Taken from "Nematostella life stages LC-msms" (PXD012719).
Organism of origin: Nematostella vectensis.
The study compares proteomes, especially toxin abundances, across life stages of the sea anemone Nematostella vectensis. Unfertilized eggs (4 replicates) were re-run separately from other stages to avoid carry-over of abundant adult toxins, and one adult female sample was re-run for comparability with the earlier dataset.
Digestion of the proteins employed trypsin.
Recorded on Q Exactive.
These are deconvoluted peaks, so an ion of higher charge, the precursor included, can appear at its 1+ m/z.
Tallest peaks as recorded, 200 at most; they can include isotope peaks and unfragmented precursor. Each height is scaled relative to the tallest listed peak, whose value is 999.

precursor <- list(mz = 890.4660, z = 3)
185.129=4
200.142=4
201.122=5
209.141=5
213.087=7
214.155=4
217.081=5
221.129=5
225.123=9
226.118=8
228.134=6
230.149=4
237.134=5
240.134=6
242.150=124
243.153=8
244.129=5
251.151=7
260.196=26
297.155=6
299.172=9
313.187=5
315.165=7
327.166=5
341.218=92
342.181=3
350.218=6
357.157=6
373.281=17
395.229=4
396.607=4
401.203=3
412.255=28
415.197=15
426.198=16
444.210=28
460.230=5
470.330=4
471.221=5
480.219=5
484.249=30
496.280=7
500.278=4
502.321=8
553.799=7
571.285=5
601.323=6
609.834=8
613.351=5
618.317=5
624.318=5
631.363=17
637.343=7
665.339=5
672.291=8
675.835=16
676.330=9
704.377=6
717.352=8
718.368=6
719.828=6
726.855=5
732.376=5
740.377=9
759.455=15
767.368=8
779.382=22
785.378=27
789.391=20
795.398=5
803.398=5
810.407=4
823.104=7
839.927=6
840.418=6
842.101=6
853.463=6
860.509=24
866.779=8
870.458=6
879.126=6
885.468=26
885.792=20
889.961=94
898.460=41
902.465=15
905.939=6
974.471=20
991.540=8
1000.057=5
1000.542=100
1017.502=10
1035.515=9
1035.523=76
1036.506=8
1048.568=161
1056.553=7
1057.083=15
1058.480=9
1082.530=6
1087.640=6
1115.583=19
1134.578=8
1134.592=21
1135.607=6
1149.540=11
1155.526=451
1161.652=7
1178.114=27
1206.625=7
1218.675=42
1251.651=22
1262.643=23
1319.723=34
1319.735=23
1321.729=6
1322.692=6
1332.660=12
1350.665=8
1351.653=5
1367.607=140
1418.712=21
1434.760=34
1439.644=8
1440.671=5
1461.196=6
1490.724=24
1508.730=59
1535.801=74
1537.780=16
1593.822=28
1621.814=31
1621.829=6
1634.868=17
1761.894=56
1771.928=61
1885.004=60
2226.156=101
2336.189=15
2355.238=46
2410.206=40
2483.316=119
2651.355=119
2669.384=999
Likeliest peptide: ADKENNILHVTDTGIGMTKEELIK (high)
Modified residues: none | Molecular formula: C114H193N31O40S | Precursor error: +0.7 ppm | Intensity explained: 58% | Cleavages seen: 20 of 23 | From protein: Histidine kinase/HSP90-like ATPase domain-containing protein (NEMVEDRAFT_v1g181671, A7RT97) | Residues: 141-164 | Observed mass: 2668.376 Da
Fragment assignments:
ion	m/z
y2	260.196
y3	373.281
y4	502.321
y5	631.363
y6	759.455
y7	860.509
y8	991.540
y8++	496.280
y9	1048.568
y10	1161.652
y11	1218.675
y11++	609.834
y12	1319.723
y13	1434.760
y14	1535.801
y15	1634.868
y16	1771.928
y17	1885.004
y20	2226.156
y21	2355.238
y21++	1178.114
y22	2483.316
b3	315.165
b4	444.210
b6	672.291
b7	785.378
b8	898.460
b9	1035.523
b10	1134.592
b11++	618.317
b12	1350.665
b12++	675.835
b14	1508.730
b15	1621.814
b16++	839.927
b22	2410.206
y5-H2O	613.351
y11-NH3++	601.323
b3-H2O	297.155
b4-H2O	426.198
b7-H2O	767.368
b9-H2O	1017.502
b12-H2O	1332.660
b13-H2O++	717.352
b14-H2O	1490.724
a15	1593.822
precursor	2669.384
int. GIG	228.134
int. NIL	341.218
int. LHV	350.218
int. ENNI	471.221